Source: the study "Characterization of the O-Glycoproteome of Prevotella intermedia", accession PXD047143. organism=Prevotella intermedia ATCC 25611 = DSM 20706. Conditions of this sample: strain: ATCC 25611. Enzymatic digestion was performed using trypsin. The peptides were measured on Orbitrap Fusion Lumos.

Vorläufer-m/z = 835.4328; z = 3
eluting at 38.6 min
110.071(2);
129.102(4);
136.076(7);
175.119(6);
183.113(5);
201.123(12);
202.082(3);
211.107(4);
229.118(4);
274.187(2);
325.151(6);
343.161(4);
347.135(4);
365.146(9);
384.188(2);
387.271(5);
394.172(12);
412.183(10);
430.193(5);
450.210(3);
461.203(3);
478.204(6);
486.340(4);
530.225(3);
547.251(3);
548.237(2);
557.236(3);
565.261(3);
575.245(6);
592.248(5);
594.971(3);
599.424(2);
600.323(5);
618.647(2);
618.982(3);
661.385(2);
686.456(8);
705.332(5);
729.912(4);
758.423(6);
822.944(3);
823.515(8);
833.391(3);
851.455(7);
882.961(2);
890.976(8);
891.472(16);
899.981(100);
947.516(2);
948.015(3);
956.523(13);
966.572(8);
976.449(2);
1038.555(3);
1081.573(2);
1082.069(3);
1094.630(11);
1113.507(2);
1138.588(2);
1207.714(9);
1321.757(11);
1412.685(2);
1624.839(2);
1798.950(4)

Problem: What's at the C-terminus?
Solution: Arginine (R)

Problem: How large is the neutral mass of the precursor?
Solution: 2503.277 Da, the result of (m/z minus 1.00728) times 3.

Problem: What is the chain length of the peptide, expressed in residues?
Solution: Its length is 22 residues.

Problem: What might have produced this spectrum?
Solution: EVNSYIPGEGHNLQE[+14.0157]HSIVLVR (prob. 0.90)

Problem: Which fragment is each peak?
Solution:
* 899.981 = y16++
* 891.472 = y16-NH3++
* 956.523 = y17++
* 201.123 = a2
* 1094.630 = y9
* 1321.757 = y11
* 412.183 = b4-H2O
* 365.146 = int. NSY
* 1207.714 = y10
* 890.976 = y16-H2O++
* 966.572 = y8
* 686.456 = y6
* 823.515 = y7
* 851.455 = y15++
* 136.076 = imm. Y
* 575.245 = b5-H2O
* 325.151 = b3-H2O
* 175.119 = y1
* 758.423 = y13++
* 478.204 = int. PGEGH
* 592.248 = int. PGEGHN
* 430.193 = b4
* 387.271 = y3
* 729.912 = y12++
* 229.118 = b2
* 1798.950 = y16
* 347.135 = int. NSY-H2O
* 486.340 = y4
* 211.107 = b2-H2O
* 343.161 = b3
* 202.082 = int. NS
* 948.015 = y17-NH3++
* 1082.069 = y19++ M+1
* 822.944 = y14++
* 599.424 = y5
* 110.071 = imm. H
* 947.516 = y17-H2O++
* 274.187 = y2
* 1081.573 = y19++
* 1138.588 = y20++
* 661.385 = y11++

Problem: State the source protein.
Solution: Small ribosomal subunit protein uS12 (rpsL, A0A0H5B2T7), residues 62 to 83.

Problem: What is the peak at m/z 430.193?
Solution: The peak at m/z 430.193 is the ion b4, which here means the first 4 residues (EVNS), charge 1+.